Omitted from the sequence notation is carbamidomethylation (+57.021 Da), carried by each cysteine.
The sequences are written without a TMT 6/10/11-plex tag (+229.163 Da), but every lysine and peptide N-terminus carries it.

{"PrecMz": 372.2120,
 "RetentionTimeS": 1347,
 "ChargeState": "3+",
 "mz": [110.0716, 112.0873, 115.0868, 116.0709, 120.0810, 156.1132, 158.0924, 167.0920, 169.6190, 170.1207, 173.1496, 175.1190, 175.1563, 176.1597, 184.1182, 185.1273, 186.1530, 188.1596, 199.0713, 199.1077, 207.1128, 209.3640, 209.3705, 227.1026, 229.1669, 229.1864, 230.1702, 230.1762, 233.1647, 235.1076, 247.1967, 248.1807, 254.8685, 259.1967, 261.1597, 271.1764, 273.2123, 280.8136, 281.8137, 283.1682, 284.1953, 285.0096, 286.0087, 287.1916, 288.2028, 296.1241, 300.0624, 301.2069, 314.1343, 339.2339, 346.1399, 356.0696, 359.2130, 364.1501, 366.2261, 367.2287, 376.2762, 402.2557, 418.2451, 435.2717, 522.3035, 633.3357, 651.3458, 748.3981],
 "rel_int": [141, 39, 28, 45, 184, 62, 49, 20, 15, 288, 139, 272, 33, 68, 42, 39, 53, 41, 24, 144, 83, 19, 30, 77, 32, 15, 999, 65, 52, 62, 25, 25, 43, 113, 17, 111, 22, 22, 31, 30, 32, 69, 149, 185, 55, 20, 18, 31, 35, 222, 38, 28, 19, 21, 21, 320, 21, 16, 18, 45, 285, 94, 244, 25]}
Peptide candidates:
1. HPESFIR [confident]
Mods: only the fixed ones
Molecular formula: C48[13C]4H80N13[15N]O13
Calculated mass: 1113.6134 Da
Mass error: +0.7 ppm
Matched intensity: 58%
Bond coverage: 6 of 6
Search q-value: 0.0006
Protein match: ATPase family gene 2 protein homolog A (AFG2A, Q8NB90)
Position in protein: 649-655
Protein's organism: Homo sapiens
Observed mass: 1113.614 Da
Peaks accounted for:
- y1, 175.1190
- y2, 288.2028
- y3, 435.2717
- y4, 522.3035
- y5, 651.3458
- y6, 748.3981
- b1, 367.2287
- b1++, 184.1182
- y1-NH3, 158.0924
- y2-NH3, 271.1764
- y3-NH3, 418.2451
- y5-H2O, 633.3357
- a1, 339.2339
- PES-H2O internal, 296.1241
- PES internal, 314.1343
- ESF-H2O internal, 346.1399
- ESF internal, 364.1501
- Imm-H, 110.0716
- Imm-R-NH3, 112.0873
- Imm-F, 120.0810
- cleaved tag, 230.1702

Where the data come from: Organism(s): Homo sapiens. Sample details: run type: fraction series; material: cells; fraction: 4. The peptides result from digestion with trypsin. Which instrument and fragmentation? Q Exactive HF and HCD.